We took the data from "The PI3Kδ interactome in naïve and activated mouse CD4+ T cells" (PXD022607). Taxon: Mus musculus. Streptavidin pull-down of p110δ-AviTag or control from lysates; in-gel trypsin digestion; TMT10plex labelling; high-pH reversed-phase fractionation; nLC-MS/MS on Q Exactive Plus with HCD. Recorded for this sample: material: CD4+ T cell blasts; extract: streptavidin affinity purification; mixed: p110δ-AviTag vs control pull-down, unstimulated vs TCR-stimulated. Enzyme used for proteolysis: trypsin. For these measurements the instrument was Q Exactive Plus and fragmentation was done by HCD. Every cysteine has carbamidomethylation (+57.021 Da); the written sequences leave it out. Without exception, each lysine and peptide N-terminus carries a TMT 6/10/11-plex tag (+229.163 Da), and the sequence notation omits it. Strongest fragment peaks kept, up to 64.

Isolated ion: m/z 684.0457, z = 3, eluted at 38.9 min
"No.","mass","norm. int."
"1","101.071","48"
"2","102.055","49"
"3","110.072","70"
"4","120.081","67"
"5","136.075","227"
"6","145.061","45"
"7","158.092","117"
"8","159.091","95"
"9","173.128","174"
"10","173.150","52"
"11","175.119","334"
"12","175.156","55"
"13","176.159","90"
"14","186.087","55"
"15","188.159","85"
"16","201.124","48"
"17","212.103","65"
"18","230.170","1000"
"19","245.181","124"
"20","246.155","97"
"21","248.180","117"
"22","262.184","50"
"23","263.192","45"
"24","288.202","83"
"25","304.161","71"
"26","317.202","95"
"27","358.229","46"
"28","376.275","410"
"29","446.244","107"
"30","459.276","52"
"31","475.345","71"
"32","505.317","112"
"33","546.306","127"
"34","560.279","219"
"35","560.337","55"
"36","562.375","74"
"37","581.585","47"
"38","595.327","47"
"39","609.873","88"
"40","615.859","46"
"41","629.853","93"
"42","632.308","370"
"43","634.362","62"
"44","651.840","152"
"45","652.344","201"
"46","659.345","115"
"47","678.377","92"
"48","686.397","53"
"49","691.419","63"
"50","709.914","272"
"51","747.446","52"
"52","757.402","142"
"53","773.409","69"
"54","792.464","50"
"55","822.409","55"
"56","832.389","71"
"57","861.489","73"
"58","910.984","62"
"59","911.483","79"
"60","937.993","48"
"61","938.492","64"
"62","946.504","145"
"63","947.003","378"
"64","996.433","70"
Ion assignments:
y1 +K: 376.275
y2 +E: 505.317
y3 +E: 634.362
y4 +L: 747.446
y5 +N: 861.489
y6^2 +K: 609.873
y8^2 +AE: 709.914
b1 +S: 317.202
b2 +E: 446.244
b4 +AD: 632.308
b6 +AE: 832.389
b7^2 +K: 595.327
b8^2 +N: 652.344
b10^2 +LE: 773.409
parent-17^3: 678.377
imm(E): 102.055
tag ion: 230.170
Top hit: SEADAEKNLEEK (prob. 99%)
Modified residues: only the fixed ones
Elemental formula: C79[13C]12H151N18[15N]3O31
Theoretical neutral mass: 2049.1198 Da
Explained intensity: 41%
Backbone bonds with an ion: 9 of 11
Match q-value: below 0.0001